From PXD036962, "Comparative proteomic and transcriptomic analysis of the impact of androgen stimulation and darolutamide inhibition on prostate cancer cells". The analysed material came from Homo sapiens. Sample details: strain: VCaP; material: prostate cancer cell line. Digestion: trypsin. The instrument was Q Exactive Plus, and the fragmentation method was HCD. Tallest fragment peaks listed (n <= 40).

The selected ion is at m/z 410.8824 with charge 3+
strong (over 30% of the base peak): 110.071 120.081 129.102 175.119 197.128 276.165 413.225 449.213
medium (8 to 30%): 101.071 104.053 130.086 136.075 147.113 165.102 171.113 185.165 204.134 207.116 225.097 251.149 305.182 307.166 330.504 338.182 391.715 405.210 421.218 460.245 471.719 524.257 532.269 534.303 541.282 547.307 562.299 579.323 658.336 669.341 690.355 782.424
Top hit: (-17.03)-QLSHLQQHTR, probability 0.99
Calculated mass: 1229.6265 Da
Error: -0.9 ppm
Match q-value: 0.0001
Neutral mass: 1229.625 Da
Order taken from the database: Q1-S3
What each peak is:
immonium Q: 101.071
immonium H: 110.071
y1: 175.119
a2: 197.128
y3^2: 207.116
int. SH: 225.097
int. HL: 251.149
y2: 276.165
y7^3: 307.166
int. LSH: 338.182
y6^2: 391.715
prec-17^3: 405.210
y3: 413.225
a4: 421.218
b4: 449.213
y7^2: 460.245
y4-17: 524.257
a5: 534.303
y4: 541.282
b5: 562.299
y5: 669.341
b6: 690.355
y6: 782.424